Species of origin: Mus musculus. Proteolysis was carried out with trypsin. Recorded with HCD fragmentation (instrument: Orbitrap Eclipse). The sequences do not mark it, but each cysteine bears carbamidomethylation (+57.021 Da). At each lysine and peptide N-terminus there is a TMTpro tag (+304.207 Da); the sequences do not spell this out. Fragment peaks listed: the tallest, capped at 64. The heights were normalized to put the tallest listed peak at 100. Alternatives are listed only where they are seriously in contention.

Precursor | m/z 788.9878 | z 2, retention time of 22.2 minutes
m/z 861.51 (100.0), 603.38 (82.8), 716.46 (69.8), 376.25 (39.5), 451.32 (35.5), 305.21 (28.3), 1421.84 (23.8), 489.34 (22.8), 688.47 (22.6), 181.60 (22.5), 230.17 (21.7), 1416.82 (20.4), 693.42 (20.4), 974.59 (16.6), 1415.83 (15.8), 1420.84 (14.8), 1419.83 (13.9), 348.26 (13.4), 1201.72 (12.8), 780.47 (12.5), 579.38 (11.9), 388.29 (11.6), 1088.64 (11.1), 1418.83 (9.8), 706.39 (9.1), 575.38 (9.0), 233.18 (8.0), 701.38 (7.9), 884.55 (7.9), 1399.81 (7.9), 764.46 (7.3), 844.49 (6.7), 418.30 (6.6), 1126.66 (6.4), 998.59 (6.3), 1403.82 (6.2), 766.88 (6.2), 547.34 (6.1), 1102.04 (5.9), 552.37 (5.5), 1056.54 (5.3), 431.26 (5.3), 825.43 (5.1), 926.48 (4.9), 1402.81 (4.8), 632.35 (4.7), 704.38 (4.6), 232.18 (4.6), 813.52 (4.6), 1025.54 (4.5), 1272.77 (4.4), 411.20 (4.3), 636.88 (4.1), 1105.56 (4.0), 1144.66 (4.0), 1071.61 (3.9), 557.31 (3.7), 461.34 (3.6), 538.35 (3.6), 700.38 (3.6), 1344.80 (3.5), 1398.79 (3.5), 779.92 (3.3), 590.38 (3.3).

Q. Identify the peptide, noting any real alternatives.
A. ALNLPANQK [0.99]

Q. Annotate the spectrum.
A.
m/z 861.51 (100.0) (y5), 603.38 (82.8) (b3), 716.46 (69.8) (b4), 376.25 (39.5) (b1), 451.32 (35.5) (y1), 305.21 (28.3) (cleaved tag), 1421.84 (23.8) (n/a), 489.34 (22.8) (b2), 688.47 (22.6) (a4), 181.60 (22.5) (n/a), 230.17 (21.7) (n/a), 1416.82 (20.4) (n/a), 693.42 (20.4) (y3), 974.59 (16.6) (y6), 1415.83 (15.8) (n/a), 1420.84 (14.8) (n/a), 1419.83 (13.9) (n/a), 348.26 (13.4) (a1), 1201.72 (12.8) (y8), 780.47 (12.5) (precursor-NH3++), 579.38 (11.9) (y2), 388.29 (11.6) (n/a), 1088.64 (11.1) (y7), 1418.83 (9.8) (n/a), 706.39 (9.1) (n/a), 575.38 (9.0) (a3), 233.18 (8.0) (n/a), 701.38 (7.9) (n/a), 884.55 (7.9) (b6), 1399.81 (7.9) (n/a), 764.46 (7.3) (y4), 844.49 (6.7) (y5-NH3), 418.30 (6.6) (n/a), 1126.66 (6.4) (b8), 998.59 (6.3) (b7), 1403.82 (6.2) (n/a), 766.88 (6.2) (n/a), 547.34 (6.1) (n/a), 1102.04 (5.9) (n/a), 552.37 (5.5) (n/a), 1056.54 (5.3) (n/a), 431.26 (5.3) (y5++), 825.43 (5.1) (n/a), 926.48 (4.9) (n/a), 1402.81 (4.8) (n/a), 632.35 (4.7) (n/a), 704.38 (4.6) (n/a), 232.18 (4.6) (n/a), 813.52 (4.6) (b5), 1025.54 (4.5) (n/a), 1272.77 (4.4) (n/a), 411.20 (4.3) (int. PANQ), 636.88 (4.1) (n/a), 1105.56 (4.0) (n/a), 1144.66 (4.0) (n/a), 1071.61 (3.9) (y7-NH3), 557.31 (3.7) (n/a), 461.34 (3.6) (a2), 538.35 (3.6) (n/a), 700.38 (3.6) (n/a), 1344.80 (3.5) (n/a), 1398.79 (3.5) (n/a), 779.92 (3.3) (n/a), 590.38 (3.3) (n/a).